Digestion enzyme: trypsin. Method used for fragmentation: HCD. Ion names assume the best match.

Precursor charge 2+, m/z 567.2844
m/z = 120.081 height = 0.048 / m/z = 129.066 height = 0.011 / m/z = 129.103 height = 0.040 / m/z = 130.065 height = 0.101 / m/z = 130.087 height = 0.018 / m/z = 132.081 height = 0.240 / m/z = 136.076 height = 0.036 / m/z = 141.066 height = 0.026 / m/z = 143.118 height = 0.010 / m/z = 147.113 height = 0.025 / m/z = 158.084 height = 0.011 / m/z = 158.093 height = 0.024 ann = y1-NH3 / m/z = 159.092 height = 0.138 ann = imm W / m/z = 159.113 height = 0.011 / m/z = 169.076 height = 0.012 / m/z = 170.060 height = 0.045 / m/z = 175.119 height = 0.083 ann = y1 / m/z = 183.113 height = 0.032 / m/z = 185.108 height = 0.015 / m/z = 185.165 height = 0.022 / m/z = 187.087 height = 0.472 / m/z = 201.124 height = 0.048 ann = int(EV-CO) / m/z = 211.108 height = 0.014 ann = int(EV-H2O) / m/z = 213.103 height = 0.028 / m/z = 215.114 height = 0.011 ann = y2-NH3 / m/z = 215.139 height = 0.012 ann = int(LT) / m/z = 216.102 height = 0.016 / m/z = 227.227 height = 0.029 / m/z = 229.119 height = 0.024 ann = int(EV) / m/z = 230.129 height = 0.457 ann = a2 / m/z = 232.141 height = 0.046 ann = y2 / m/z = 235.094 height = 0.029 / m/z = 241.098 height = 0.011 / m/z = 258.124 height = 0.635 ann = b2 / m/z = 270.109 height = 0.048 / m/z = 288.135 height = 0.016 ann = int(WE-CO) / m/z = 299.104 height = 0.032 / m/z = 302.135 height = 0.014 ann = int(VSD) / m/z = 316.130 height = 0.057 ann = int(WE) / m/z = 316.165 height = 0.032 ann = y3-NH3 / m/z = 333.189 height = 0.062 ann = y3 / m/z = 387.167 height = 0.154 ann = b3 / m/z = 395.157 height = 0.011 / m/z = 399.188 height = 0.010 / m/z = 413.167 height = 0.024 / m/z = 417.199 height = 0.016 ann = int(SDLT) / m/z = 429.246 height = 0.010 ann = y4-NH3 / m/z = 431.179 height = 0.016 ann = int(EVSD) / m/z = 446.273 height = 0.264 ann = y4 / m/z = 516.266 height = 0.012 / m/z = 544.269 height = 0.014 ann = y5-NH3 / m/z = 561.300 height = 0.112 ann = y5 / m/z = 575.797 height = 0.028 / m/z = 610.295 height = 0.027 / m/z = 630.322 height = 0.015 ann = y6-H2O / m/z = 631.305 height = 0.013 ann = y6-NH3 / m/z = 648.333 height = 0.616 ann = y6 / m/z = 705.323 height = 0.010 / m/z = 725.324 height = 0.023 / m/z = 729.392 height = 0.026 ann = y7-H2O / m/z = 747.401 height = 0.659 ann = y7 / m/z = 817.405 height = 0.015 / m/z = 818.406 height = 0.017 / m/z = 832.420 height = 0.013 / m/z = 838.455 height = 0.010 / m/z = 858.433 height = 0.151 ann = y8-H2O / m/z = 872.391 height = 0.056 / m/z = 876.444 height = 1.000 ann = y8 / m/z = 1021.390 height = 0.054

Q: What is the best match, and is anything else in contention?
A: AWEVSDLTGR
Match confidence: 0.99
Lower-ranked matches: nothing close